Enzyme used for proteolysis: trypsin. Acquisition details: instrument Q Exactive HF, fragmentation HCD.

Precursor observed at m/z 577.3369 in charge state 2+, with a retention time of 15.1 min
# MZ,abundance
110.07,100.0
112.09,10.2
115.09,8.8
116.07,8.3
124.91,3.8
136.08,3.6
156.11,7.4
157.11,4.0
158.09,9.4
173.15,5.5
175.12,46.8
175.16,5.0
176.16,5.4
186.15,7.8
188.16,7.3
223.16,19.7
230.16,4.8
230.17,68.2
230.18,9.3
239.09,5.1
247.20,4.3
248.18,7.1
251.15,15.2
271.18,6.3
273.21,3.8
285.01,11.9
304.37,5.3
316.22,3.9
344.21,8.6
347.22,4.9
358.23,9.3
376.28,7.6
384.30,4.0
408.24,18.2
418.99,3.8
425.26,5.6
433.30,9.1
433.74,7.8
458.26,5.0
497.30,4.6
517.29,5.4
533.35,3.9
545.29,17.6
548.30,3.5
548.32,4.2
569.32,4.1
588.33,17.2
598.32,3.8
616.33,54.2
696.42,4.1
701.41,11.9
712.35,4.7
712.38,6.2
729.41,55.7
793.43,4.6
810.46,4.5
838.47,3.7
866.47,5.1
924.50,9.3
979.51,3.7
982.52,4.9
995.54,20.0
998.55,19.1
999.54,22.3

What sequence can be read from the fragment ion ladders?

For precursor m/z 577.3369 and charge 2+: neutral mass 1152.659 Da.

Reading from the C-terminal end, the y series starts at water plus a proton (19.018):
y1 175.12: +156.10 = R
y3 425.26: +250.14 = maybe H + L/I; order not shown
y ion 696.42: +271.16 = an open gap
y ion 810.46: +114.04 = N
Subtract the last y ion from the whole peptide (MH+): 343.21 = N with the terminal +229.16

b ions: N-terminus first, starting mass one proton (1.007):
b1 344.21: +343.20 = N with the terminal +229.16
b2 458.26: +114.05 = N
b3 545.29: +87.03 = S
b4 616.33: +71.04 = A
b5 729.41: +113.08 = L/I
b6 866.47: +137.06 = H
From the last b ion up to MH+ less water: 269.19 = maybe L/I + R; order not shown

Joining the ladders at b 866.47 and y 175.12: 113.08 = L/I

Answer: the peptide is [TMT6plex]-NNSAIHIR, with calculated mass 1152.657 Da. The ladders do not distinguish L from I.

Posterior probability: 99%
Fragment assignments: immonium H = 110.07; whole tag = 230.17; b5 = 729.41; b4 = 616.33; y1 = 175.12; IH-CO internal = 223.16; y3-NH3 = 408.24; b3 = 545.29; a4 = 588.33; IH internal = 251.15; a5 = 701.41; immonium R-NH3 = 112.09; y1-NH3 = 158.09; b1 = 344.21; b6^2+ = 433.74; y2-NH3 = 271.18; b5-NH3 = 712.38; y3 = 425.26; a3 = 517.29; b6 = 866.47; b2 = 458.26; y7-NH3 = 793.43; y7 = 810.46; y6 = 696.42; y1-H2O = 157.11; a1 = 316.22; b4-H2O = 598.32; a6 = 838.47